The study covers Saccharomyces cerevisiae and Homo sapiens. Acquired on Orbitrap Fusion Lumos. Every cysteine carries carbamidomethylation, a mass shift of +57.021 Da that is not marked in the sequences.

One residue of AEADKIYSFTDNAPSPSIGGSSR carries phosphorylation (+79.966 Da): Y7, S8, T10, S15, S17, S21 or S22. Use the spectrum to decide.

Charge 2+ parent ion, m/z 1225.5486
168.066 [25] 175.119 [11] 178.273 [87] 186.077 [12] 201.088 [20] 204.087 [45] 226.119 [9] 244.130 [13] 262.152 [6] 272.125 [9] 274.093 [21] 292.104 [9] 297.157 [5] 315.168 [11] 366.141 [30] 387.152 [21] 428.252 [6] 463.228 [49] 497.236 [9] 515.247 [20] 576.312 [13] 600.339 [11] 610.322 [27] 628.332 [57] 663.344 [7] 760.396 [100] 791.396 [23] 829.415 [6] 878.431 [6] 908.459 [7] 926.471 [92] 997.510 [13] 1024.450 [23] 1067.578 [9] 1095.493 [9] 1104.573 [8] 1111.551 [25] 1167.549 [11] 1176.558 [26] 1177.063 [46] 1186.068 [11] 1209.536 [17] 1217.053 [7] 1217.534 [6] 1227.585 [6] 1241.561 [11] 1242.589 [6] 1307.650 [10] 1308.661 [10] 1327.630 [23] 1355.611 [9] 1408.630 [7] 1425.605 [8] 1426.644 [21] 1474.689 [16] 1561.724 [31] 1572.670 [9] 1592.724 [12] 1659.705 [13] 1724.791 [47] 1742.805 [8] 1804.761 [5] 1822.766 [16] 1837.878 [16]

Take y7 at 663.344 and y8 at 760.396: this evidence fits S15 and not S17. The site that agrees with y10 at 1024.450, y12 at 1209.536 and b13 at 1426.644 is S15 and not T10. S15 accounts for y5 at 463.228, y6 at 576.312 and y8 at 760.396, which S21 cannot do. AEADKIYSFTDNAPS[Phospho]PSIGGSSR, modified at S15.

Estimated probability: 0.99
Fragment annotation:
175.119  y1
201.088  b2
244.130  a3
262.152  y2
272.125  b3
315.168  internal ADK
387.152  b4
428.252  internal ADKI
463.228  y5
497.236  b5-H2O
515.247  b5
576.312  y6
600.339  a6
610.322  b6-H2O
628.332  b6
663.344  y7
760.396  y8
791.396  b7
829.415  y9-H3PO4
878.431  b8
926.471  y10-H3PO4
997.510  y11-H3PO4
1024.450  y10
1095.493  y11
1111.551  y12-H3PO4
1176.558  precursor-H3PO4++
1177.063  precursor-H3PO4++ isotope
1209.536  y12
1241.561  b11
1327.630  y14-H3PO4
1355.611  b12
1408.630  b13-H2O
1425.605  y14
1426.644  b13
1474.689  y15-H3PO4
1561.724  y16-H3PO4
1572.670  y15
1592.724  b15-H3PO4
1659.705  y16
1724.791  y17-H3PO4
1804.761  y17-H2O
1822.766  y17
1837.878  y18-H3PO4